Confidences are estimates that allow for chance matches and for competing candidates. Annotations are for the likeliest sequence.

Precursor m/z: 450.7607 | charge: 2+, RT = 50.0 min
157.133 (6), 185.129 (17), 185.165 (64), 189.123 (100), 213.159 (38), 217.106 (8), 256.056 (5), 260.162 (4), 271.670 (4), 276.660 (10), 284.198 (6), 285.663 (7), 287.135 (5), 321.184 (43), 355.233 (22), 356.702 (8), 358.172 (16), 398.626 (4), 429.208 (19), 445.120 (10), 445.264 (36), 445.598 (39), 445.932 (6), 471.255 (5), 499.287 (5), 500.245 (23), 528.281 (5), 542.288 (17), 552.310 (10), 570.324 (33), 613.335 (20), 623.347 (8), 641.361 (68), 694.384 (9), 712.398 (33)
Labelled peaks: 157.133 (internal-AL-CO), 185.129 (internal-AL), 185.165 (a2), 189.123 (y2), 213.159 (b2), 260.162 (y3), 284.198 (b3), 287.135 (internal-ASQ), 355.233 (b4), 358.172 (internal-AASQ), 528.281 (y6-H2O), 552.310 (b6-H2O), 570.324 (b6), 623.347 (b7-H2O), 641.361 (b7), 694.384 (b8-H2O), 712.398 (b8)
Rank 1: LVAASQAALG (99%)
Mods: none | Chemical formula: C39H69N11O13 | Theoretical neutral mass: 899.5076 Da | Error: -0.9 ppm | Explained intensity: 62% | Cleavages seen: 6 of 9 | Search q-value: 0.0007 | Protein: Albumin (ALB, P02768) | Location: 599-608 | Organism: Homo sapiens | Precursor neutral mass: 899.507 Da | Termini: one end was not made by the enzyme | Stretches of unproven order: L1-V2, S5-Q6, L9-G10

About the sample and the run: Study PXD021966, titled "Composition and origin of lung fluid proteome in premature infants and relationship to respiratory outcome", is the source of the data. Sampled organism(s): Homo sapiens. Recorded for this sample: material: tracheal aspirate; clinical group: intubated premature infant with lung injury. Digestion was done with trypsin. Instrument used: Q Exactive. Fragmentation used: HCD.